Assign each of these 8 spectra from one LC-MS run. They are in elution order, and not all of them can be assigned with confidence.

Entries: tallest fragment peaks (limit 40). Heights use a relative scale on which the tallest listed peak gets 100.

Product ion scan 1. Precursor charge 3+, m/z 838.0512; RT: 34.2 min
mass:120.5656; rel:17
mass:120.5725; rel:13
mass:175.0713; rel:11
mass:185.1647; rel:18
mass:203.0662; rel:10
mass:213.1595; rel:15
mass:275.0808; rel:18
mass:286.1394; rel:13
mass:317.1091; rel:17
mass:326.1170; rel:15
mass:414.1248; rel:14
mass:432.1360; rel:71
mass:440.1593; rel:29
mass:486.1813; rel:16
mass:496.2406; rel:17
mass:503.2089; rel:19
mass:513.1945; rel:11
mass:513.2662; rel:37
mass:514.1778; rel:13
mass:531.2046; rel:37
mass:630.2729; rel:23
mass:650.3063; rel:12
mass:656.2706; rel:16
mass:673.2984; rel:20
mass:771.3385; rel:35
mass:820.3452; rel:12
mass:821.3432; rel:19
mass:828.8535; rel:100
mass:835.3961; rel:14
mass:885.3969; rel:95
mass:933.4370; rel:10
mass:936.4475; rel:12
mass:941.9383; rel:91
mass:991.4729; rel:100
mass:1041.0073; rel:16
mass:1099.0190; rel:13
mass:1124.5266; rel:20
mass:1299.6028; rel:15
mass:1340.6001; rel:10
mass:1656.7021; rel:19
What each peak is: a2+ at 175.0713, int. VI-CO at 185.1647, b2+ at 203.0662, int. VI at 213.1595, b3+ at 317.1091, b4-H2O+ at 414.1248, b4+ at 432.1360, a5+ at 503.2089, b5-H2O+ at 513.1945, b5-NH3+ at 514.1778, b5+ at 531.2046, b6+ at 630.2729, y14++ at 771.3385, y15-NH3++ at 820.3452, y15++ at 828.8535, y7+ at 835.3961, y16++ at 885.3969, y8+ at 936.4475, y17++ at 941.9383, y18++ at 991.4729, y19++ at 1041.0073, y10+ at 1124.5266, y12+ at 1340.6001, y15+ at 1656.7021
Top hit: DSNDVVILN[+0.9840]SNSESTTGEENKMK [high]; DSNDVVILNSN[+0.9840]SESTTGEENKMK [very low]
The peaks do not settle the modification site.
Elemental formula: C100H166N28O45S | Neutral mass: 2511.132 Da

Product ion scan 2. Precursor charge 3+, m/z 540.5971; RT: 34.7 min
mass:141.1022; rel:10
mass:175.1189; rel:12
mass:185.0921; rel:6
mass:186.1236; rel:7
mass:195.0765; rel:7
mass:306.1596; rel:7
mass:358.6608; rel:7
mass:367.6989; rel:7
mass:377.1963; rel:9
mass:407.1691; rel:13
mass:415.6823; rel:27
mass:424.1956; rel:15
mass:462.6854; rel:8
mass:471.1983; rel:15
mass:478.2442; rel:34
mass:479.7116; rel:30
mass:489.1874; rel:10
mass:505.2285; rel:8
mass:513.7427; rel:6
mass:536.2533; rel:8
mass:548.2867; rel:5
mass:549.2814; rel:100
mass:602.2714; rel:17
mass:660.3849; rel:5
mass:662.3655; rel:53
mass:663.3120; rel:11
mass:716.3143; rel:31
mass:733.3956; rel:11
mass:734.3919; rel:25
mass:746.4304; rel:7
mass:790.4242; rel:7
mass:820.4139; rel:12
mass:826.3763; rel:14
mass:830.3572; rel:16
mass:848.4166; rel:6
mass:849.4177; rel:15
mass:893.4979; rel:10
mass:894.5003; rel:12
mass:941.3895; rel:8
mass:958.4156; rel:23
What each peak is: y1+ at 175.1189, y2+ at 306.1596, b5++ at 358.6608, y3+ at 377.1963, b6-NH3++ at 407.1691, b6++ at 415.6823, b7-NH3++ at 471.1983, y4+ at 478.2442, b7++ at 479.7116, b3+ at 489.1874, b8++ at 536.2533, y5+ at 549.2814, b4+ at 602.2714, y6+ at 662.3655, b5+ at 716.3143, y7+ at 790.4242, b6+ at 830.3572, b7-NH3+ at 941.3895, b7+ at 958.4156
Top hit: [+57.0215]-C[+57.0215]RDLNNQLATAMR [low]; C[+57.0215]RD[+57.0215]LNNQLATAMR [very low]
The peaks do not settle the modification site.
Neutral mass: 1618.769 Da

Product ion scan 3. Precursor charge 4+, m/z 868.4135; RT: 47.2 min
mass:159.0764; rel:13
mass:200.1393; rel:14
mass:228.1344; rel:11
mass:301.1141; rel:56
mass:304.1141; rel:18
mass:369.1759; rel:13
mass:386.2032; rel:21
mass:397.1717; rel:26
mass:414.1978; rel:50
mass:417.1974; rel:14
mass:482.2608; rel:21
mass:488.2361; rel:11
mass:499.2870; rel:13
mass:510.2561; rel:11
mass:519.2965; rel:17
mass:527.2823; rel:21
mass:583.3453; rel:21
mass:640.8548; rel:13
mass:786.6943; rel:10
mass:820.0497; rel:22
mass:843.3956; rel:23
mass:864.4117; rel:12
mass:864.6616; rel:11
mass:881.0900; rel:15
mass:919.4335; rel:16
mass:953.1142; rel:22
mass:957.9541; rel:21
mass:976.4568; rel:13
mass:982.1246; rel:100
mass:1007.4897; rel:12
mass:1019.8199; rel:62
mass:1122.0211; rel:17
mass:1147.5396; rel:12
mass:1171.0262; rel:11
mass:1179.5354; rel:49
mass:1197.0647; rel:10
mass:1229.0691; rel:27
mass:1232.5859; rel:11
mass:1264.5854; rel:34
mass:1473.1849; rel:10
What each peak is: b3+ at 301.1141, int. STD at 304.1141, a4+ at 386.2032, b4-NH3+ at 397.1717, b4+ at 414.1978, int. ISTD at 417.1974, a5+ at 499.2870, b5-NH3+ at 510.2561, y10++ at 519.2965, b5+ at 527.2823, y11++ at 583.3453, y12++ at 640.8548, y21+++ at 786.6943, y23+++ at 843.3956, y24+++ at 881.0900, y25+++ at 919.4335, y26+++ at 953.1142, y17++ at 957.9541, y27+++ at 982.1246, y18++ at 1007.4897, y28+++ at 1019.8199, y20++ at 1122.0211, y21-CH4SO++ at 1147.5396, y21-NH3++ at 1171.0262, y21++ at 1179.5354, y22-CH4SO++ at 1197.0647, y22++ at 1229.0691, y23-CH4SO++ at 1232.5859, y23++ at 1264.5854
Top hit: NAN[+0.9840]LISTDIAVDNDVNM[+15.9949]EEDDKPGPSRPATVR [low]; N[+0.9840]ANLISTDIAVDNDVNM[+15.9949]EEDDKPGPSRPATVR [very low]
The peaks do not settle the modification site.
Neutral mass: 3469.625 Da

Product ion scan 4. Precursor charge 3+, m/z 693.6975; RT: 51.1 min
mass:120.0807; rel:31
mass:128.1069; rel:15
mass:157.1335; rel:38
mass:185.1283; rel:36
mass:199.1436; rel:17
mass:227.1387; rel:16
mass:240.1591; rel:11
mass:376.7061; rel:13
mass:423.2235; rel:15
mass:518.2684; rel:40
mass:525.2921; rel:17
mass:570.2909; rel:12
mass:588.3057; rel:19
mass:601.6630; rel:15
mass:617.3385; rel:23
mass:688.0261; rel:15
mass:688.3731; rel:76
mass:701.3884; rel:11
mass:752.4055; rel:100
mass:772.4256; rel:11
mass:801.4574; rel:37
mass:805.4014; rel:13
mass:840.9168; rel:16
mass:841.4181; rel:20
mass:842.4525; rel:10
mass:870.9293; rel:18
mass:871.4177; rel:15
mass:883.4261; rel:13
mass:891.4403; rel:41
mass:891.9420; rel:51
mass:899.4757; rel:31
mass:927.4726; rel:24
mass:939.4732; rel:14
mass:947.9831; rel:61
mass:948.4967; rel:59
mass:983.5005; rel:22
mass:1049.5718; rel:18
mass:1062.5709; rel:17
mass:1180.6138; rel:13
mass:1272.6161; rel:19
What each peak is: immonium F at 120.0807, a2+ at 157.1335, b2+ at 185.1283, y6++ at 376.7061, b10++ at 525.2921, p-NH3+++ at 688.0261, y6+ at 752.4055, y13++ at 805.4014, y14++ at 840.9168, y14++ M+1 at 841.4181, y15++ at 891.4403, y15++ M+1 at 891.9420, y7+ at 899.4757, y16-NH3++ at 939.4732, y16++ at 947.9831, y17++ at 983.5005, b10+ at 1049.5718, b11+ at 1180.6138, y10+ at 1272.6161
Top hit: LALTASHINQMFPNIH[+57.0215]SK [moderate]; LALTASHINQMFPNIHSK[+57.0215] [very low]
The peaks do not settle the modification site.
Neutral mass: 2078.071 Da

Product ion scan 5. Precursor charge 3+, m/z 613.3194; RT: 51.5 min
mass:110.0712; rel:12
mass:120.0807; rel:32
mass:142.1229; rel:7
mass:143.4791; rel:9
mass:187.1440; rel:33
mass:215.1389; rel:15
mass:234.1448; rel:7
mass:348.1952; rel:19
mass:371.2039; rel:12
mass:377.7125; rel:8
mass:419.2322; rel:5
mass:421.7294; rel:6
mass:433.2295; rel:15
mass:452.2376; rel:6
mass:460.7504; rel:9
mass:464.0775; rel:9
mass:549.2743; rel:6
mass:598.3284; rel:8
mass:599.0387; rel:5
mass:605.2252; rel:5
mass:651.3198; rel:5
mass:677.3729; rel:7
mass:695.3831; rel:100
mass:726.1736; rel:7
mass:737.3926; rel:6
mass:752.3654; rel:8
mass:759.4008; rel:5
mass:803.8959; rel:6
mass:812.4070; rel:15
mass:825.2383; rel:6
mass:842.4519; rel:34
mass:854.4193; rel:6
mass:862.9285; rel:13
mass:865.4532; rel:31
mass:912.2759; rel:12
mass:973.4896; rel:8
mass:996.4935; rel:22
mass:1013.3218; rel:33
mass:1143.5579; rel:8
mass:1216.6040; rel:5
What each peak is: immonium H at 110.0712, immonium F at 120.0807, a2+ at 187.1440, b2+ at 215.1389, y2+ at 234.1448, y6++ at 348.1952, y3+ at 371.2039, y7++ at 421.7294, b8++ at 433.2295, int. PNIHS at 549.2743, y5+ at 598.3284, y6-H2O+ at 677.3729, y6+ at 695.3831, b7+ at 737.3926, y14-NH3++ at 803.8959, y14++ at 812.4070, y7+ at 842.4519, y15-NH3++ at 854.4193, y15++ at 862.9285, b8+ at 865.4532, y8+ at 973.4896, b9+ at 996.4935, b10+ at 1143.5579
Top hit: LTASHINQMFPNIHSK [very high]
Elemental formula: C81H128N24O23S | Neutral mass: 1836.936 Da

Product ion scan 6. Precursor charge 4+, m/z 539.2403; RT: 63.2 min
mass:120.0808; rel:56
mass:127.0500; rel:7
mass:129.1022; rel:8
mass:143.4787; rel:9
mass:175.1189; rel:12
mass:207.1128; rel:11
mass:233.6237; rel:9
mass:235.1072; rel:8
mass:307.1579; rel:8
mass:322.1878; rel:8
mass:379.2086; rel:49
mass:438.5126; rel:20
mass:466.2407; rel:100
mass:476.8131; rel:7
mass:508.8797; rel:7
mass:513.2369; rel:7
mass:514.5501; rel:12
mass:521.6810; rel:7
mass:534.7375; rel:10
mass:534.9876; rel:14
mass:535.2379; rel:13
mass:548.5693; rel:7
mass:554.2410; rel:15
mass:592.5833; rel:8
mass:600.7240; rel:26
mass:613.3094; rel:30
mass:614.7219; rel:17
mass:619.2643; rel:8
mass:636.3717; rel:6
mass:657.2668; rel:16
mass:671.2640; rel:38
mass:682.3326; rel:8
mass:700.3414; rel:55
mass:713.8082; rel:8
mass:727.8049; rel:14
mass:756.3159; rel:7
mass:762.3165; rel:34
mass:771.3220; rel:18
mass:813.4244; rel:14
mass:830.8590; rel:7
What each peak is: immonium F at 120.0808, y1+ at 175.1189, int. SF-CO at 207.1128, y4++ at 233.6237, int. SF at 235.1072, y5++ at 307.1579, y2+ at 322.1878, y3+ at 379.2086, y4+ at 466.2407, b9++ at 521.6810, p-H2O++++ at 534.7375, p-NH3++++ at 534.9876, p-NH3++++ M+1 at 535.2379, y5+ at 613.3094, b10++ at 614.7219, b11++ at 671.2640, y6-H2O+ at 682.3326, y6+ at 700.3414, b12++ at 727.8049, b13-H2O++ at 762.3165, b13++ at 771.3220, y7+ at 813.4244
Top hit: GNKDSDC[+57.0215]LNWLLSFSGFR with a calcium ion in place of two protons (+37.947 Da) (unlocalised) [high]
Neutral mass: 2152.932 Da

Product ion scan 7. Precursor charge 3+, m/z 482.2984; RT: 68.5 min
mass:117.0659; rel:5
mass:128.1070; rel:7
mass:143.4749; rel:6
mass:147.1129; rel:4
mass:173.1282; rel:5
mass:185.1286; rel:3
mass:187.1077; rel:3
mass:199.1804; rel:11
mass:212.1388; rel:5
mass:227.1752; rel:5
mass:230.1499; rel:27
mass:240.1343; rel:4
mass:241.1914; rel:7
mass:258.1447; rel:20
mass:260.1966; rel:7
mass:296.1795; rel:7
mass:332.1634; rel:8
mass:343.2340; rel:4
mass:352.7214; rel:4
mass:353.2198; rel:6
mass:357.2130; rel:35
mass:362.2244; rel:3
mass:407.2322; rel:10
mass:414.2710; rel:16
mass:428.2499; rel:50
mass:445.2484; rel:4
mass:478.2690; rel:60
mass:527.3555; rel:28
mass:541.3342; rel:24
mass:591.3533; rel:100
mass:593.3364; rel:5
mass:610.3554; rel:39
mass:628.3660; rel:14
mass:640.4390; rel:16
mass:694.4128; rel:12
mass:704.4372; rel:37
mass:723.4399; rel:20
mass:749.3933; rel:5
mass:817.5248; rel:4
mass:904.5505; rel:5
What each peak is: a1+ at 117.0659, y1+ at 147.1129, int. AL at 185.1286, int. LI-CO at 199.1804, int. LI at 227.1752, a2+ at 230.1499, b2-H2O+ at 240.1343, b2+ at 258.1447, y2+ at 260.1966, y5++ at 296.1795, int. LAM[+15.9949] at 332.1634, y3-CH4SO+ at 343.2340, y6++ at 352.7214, b3+ at 357.2130, y3+ at 407.2322, y4-CH4SO+ at 414.2710, b4+ at 428.2499, int. ILAM[+15.9949] at 445.2484, y4+ at 478.2690, y5-CH4SO+ at 527.3555, b5+ at 541.3342, y5+ at 591.3533, b6-H2O+ at 610.3554, b6+ at 628.3660, y6-CH4SO+ at 640.4390, y6+ at 704.4372, b7-H2O+ at 723.4399, y7+ at 817.5248, y8+ at 904.5505
Top hit: [+57.0215]-SLVALSLILAM[+15.9949]LK [moderate]
Neutral mass: 1443.873 Da

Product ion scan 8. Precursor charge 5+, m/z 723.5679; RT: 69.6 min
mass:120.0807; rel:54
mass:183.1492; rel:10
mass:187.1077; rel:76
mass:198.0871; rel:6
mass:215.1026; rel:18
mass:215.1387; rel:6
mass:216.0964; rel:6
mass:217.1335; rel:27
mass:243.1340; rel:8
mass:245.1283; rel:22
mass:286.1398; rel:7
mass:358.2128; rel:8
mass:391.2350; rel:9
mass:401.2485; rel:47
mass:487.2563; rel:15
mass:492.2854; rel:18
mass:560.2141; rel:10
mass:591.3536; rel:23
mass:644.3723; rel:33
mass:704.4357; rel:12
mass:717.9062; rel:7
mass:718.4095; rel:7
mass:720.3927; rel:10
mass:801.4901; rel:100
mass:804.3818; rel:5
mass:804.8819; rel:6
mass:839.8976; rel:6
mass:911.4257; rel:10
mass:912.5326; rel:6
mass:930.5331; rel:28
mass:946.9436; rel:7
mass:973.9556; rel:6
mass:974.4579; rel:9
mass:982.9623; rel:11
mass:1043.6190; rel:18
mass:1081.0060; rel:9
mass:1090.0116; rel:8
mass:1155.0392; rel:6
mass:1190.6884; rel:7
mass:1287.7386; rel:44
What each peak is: immonium F at 120.0807, a2+ at 187.1077, int. NT-H2O at 198.0871, b2+ at 215.1026, int. TL at 215.1387, int. NT at 216.0964, int. FP-CO at 217.1335, int. LE at 243.1340, int. FP at 245.1283, b3+ at 286.1398, int. PFI at 358.2128, y3+ at 391.2350, y7++ at 401.2485, int. PFIE at 487.2563, y4+ at 492.2854, b5+ at 560.2141, y5+ at 591.3536, y11++ at 644.3723, y6+ at 704.4357, y12++ at 717.9062, y12++ M+1 at 718.4095, y7+ at 801.4901, b16++ at 911.4257, y8+ at 930.5331, b17++ at 946.9436, b18-NH3++ at 973.9556, b18-NH3++ M+1 at 974.4579, y9+ at 1043.6190, b20-H2O++ at 1081.0060, b20++ at 1090.0116, b21-NH3++ at 1155.0392, y10+ at 1190.6884, y11+ at 1287.7386
Top hit: DVANC[+57.0215]LFTALSHSYLEAANTFPFIEPLVTLMK isolated at M+1 [high]
Elemental formula: C166H254N38O48S2 | Neutral mass: 3612.803 Da (M+1 peak)

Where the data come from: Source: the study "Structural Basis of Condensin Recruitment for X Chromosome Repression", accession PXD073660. The specimen is from Caenorhabditis elegans. The study asks how the C. elegans dosage compensation condensin IDC is recruited to the X chromosomes and identifies SDC-3 as an adaptor binding the DPY-27 elbow. Purified recombinant condensin IDC subcomplexes and SDC-3 fragments were cross-linked with BS3 and analysed by cross-linking mass spectrometry to support cryo-EM structural modelling. Recorded for this sample: treatment: BS3 cross-linking; dose: 0.5 mM BS3; extract: in-gel trypsin digest of cross-linked bands. Digested with trypsin. Acquisition was done on Orbitrap Ascend.